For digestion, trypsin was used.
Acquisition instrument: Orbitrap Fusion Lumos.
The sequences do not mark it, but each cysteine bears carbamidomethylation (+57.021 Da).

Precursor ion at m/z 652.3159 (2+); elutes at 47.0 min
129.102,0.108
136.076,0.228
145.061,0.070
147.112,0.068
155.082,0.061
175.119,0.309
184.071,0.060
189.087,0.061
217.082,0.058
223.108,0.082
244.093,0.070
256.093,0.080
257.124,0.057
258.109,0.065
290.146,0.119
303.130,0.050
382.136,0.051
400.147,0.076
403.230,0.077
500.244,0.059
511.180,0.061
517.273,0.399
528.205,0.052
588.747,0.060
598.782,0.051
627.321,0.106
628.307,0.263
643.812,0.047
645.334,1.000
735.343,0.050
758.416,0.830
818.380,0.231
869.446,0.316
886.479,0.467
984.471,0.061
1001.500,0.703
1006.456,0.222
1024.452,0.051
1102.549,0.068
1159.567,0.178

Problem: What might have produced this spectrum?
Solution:
1. GSGTDQIQNLDR, probability 99%

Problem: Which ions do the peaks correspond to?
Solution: b2 = 145.061 | y1 = 175.119 | b3-H2O = 184.071 | int(TD-CO) = 189.087 | int(TD) = 217.082 | int(DQ) = 244.093 | y2 = 290.146 | b4 = 303.130 | b5-H2O = 400.147 | y3 = 403.230 | y4-NH3 = 500.244 | y4 = 517.273 | b6-H2O = 528.205 | y5-H2O = 627.321 | y5-NH3 = 628.307 | y5 = 645.334 | y6 = 758.416 | y7-NH3 = 869.446 | y7 = 886.479 | y8-NH3 = 984.471 | y8 = 1001.500 | y9 = 1102.549 | y10 = 1159.567

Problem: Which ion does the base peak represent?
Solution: It is y5 at m/z 645.334: the last 5 residues (QNLDR), charge 1+.